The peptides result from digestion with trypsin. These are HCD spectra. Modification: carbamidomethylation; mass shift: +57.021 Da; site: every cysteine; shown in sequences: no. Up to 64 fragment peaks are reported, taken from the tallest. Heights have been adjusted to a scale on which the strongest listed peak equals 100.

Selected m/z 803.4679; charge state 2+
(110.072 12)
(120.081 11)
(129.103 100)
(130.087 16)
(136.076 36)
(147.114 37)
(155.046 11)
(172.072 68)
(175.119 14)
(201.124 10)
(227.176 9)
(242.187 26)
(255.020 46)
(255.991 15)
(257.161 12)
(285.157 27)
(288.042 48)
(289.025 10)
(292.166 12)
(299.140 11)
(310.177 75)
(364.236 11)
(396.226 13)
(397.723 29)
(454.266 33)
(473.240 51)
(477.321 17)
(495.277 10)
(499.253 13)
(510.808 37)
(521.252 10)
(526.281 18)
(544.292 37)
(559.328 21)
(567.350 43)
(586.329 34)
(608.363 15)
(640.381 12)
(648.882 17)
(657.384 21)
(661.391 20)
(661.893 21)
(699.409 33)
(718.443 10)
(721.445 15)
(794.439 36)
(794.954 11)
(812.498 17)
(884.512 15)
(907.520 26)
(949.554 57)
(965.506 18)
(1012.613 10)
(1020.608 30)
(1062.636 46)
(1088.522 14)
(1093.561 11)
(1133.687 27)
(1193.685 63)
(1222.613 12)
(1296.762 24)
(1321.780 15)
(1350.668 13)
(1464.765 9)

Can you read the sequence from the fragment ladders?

The precursor is at m/z 803.4679, its charge is 2+, and its neutral mass is 1604.921 Da.

y series, C-terminal end first, starting from the mass of water plus a proton (19.018):
y1 147.114: +128.096 = K
y2 310.177: +163.063 = Y
y3 473.240: +163.063 = Y
y4 586.329: +113.089 = L/I
y5 699.409: +113.080 = L/I
y6 812.498: +113.089 = L/I
y7 949.554: +137.056 = H
y8 1062.636: +113.082 = L/I
y9 1193.685: +131.049 = M
y10 1321.780: +128.095 = K
Whole peptide (MH+) minus the last y ion: 284.15 = perhaps Q + R (order unknown)

b series (read from the N-terminus; start 1.007, a proton):
b2 172.072: +171.065 = perhaps G + N (order unknown)
b3 285.157: +113.085 = L/I
b5 544.292: +259.135 = perhaps K + M (order unknown)
b6 657.384: +113.092 = L/I
b7 794.439: +137.055 = H
b8 907.520: +113.081 = L/I
b9 1020.608: +113.088 = L/I
b10 1133.687: +113.079 = L/I
b11 1296.762: +163.075 = Y
Remaining mass between the last b ion and MH+ - H2O: 291.16 = perhaps K + Y (order unknown)

From these steps alone: [171.065]LKMLHLLLYYK. I and L are not distinguished.

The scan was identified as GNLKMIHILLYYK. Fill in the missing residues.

GN weighs 171.064, for the gap of 171.065.
The peptide's calculated mass is 1604.911 Da.

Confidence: very strong, 99%
Peaks accounted for:
  110.072 Imm-H
  129.103 y1-H2O
  130.087 y1-NH3
  136.076 Imm-Y
  147.114 y1
  155.046 b2-NH3
  172.072 b2
  227.176 IL internal
  242.187 LK internal
  257.161 a3
  285.157 b3
  292.166 y2-H2O
  310.177 y2
  364.236 IHI internal
  396.226 b4-NH3
  397.723 b7++
  454.266 b8++
  473.240 y3
  477.321 IHIL internal
  495.277 MIHI internal
  510.808 b9++
  526.281 b5-H2O
  544.292 b5
  567.350 b10++
  586.329 y4
  648.882 b11++
  657.384 b6
  661.391 y10++
  661.893 y10++ iso1
  699.409 y5
  794.439 b7
  794.954 p-NH3++
  812.498 y6
  907.520 b8
  949.554 y7
  1020.608 b9
  1062.636 y8
  1133.687 b10
  1193.685 y9
  1296.762 b11
  1321.780 y10